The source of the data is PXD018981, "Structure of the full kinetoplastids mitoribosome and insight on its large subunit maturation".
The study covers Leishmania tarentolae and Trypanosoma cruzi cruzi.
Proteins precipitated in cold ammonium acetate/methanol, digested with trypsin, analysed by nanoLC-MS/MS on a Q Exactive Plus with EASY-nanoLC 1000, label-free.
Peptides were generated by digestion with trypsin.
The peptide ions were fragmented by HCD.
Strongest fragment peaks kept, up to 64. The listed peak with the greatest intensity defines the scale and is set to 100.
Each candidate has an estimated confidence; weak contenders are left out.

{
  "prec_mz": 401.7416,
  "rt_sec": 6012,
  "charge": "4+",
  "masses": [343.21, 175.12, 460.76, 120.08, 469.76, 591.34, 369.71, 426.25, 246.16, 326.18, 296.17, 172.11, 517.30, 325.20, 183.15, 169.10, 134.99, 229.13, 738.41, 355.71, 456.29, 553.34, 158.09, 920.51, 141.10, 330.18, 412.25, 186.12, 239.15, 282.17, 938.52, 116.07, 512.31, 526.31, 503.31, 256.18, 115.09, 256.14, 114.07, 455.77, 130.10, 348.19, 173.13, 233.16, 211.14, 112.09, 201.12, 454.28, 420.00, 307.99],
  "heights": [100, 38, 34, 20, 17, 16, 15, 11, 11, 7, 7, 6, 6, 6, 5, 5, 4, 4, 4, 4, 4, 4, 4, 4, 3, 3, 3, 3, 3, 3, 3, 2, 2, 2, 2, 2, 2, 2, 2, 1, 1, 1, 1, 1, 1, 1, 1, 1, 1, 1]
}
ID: VRPTHFLSLPLPAR, high
Modified residues: none
Molecular formula: C75H122N22O17
Matched intensity: 91%
Bonds covered: 11 of 13
Organism: Leishmania tarentolae
Assignments:
- 112.09: R-17 immonium
- 120.08: b2-17(2+)
- 141.10: internal PA-28
- 158.09: y1-17
- 169.10: internal PA
- 172.11: y3(2+)
- 173.13: internal LS-28
- 175.12: y1
- 183.15: internal LP-28
- 201.12: internal LS
- 211.14: internal LP
- 229.13: y2-17
- 239.15: b2-17
- 246.16: y2
- 256.18: b2
- 296.17: b5(2+)
- 325.20: y3-18
- 326.18: y3-17
- 330.18: internal FLS-18
- 343.21: y3
- 348.19: internal FLS
- 369.71: b6(2+)
- 426.25: b7(2+)
- 454.28: b4
- 456.29: y4
- 460.76: b8-18(2+)
- 469.76: b8(2+)
- 517.30: b9-18(2+)
- 526.31: b9(2+)
- 553.34: y5
- 591.34: b5
- 738.41: b6
- 920.51: b8-18
- 938.52: b8